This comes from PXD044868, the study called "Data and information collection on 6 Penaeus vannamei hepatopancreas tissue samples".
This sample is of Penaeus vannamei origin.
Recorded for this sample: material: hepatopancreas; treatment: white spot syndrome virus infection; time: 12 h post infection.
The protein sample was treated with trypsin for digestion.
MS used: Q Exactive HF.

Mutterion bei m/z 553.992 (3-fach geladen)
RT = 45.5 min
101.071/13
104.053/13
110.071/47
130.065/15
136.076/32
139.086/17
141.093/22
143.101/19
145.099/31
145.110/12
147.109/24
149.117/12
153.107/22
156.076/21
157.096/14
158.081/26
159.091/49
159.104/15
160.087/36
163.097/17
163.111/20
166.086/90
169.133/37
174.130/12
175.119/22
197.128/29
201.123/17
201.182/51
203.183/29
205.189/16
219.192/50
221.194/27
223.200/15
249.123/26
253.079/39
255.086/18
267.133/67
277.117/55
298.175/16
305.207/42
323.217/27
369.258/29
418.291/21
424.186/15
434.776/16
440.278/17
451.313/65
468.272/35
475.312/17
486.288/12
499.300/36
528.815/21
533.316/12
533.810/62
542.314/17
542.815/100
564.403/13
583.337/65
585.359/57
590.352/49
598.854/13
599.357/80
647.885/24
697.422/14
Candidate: [iTRAQ8plex]-K[iTRAQ8plex]MESIPVTF [0.99]
Mods: an iTRAQ 8-plex tag on the N-terminus and an iTRAQ 8-plex tag on K1 | Molecular formula: C62[13C]14H126N16[15N]2O20S | Theoretical neutral mass: 1658.9527 Da | Explained intensity: 32% | Bonds covered: 8 of 8 | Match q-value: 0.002 | From protein: Integrin alpha 8 (C7M84_014185, A0A3R7QHL0) | Protein positions: 693-701 | Organism: Penaeus vannamei | Precursor neutral mass: 1658.954 Da | Order not shown by the fragments: none
Peak annotations:
ion	m/z
b4++	542.815
y1	166.086
b5++	599.357
y2	267.133
b4-H2O++	533.810
b5-H2O++	590.352
b3++	499.300
b1++	369.258
y2-H2O	249.123
b6++	647.885
b2++	434.776
SIP internal	298.175
b7++	697.422
imm. M	104.053